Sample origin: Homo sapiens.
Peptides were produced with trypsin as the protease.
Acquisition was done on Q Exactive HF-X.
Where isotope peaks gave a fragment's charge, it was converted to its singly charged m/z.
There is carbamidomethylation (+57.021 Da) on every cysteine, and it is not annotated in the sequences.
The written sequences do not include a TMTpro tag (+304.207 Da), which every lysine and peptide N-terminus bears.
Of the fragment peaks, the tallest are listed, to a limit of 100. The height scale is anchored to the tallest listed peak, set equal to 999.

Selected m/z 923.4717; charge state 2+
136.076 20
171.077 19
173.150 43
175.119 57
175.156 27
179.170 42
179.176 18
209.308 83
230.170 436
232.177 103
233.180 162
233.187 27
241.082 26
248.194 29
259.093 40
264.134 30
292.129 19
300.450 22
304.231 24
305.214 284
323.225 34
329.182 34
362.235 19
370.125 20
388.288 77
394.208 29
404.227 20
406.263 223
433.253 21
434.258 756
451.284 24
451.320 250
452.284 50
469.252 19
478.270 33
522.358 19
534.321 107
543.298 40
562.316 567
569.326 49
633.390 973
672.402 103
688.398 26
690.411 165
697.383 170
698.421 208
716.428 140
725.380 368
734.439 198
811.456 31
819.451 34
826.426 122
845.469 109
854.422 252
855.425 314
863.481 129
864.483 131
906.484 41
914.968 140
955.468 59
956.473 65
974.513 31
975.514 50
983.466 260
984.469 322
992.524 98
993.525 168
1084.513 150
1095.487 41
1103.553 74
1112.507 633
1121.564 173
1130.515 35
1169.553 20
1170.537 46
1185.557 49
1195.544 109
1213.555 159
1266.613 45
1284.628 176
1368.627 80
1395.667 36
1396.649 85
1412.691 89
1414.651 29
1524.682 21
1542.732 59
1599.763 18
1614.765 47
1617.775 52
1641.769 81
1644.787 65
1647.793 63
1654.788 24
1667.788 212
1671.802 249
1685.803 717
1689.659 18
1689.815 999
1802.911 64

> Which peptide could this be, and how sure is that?
EQYEEETE(-h2o)AK
ID confidence: 90%
Close rivals: none in contention

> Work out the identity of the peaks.
y1: 451.320
y2: 522.358
y3: 633.390
y4: 734.439
y5: 863.481
y6: 992.524
y7: 1121.564
y8: 1284.628
y9: 1412.691
b1: 434.258
b2: 562.316
b3: 725.380
b4: 854.422
b5: 983.466
b6: 1112.507
b7: 1213.555
y4-H2O: 716.428
y5-H2O: 845.469
y6-H2O: 974.513
y7-H2O: 1103.553
y8-H2O: 1266.613
y9-NH3: 1395.667
b6-NH3: 1095.487
b7-H2O: 1195.544
a1: 406.263
a2: 534.321
a3: 697.383
a4: 826.426
a5: 955.468
a6: 1084.513
a7: 1185.557
precursor-NH3 2+: 914.968
internal EE-H2O: 241.082
internal EE: 259.093
internal QY-CO: 264.134
internal QY: 292.129
Y immonium: 136.076
cleaved tag: 305.214
y5 iso1: 864.483
a5 iso1: 956.473
b5 iso1: 984.469

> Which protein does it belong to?
Myosin-6 (MYH6, P13533), residues 1347 to 1356 (shared; other genes: 1).

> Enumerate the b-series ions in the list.
b1, b2, b3, b4, b5, b6 and b7.

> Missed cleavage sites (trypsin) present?
None.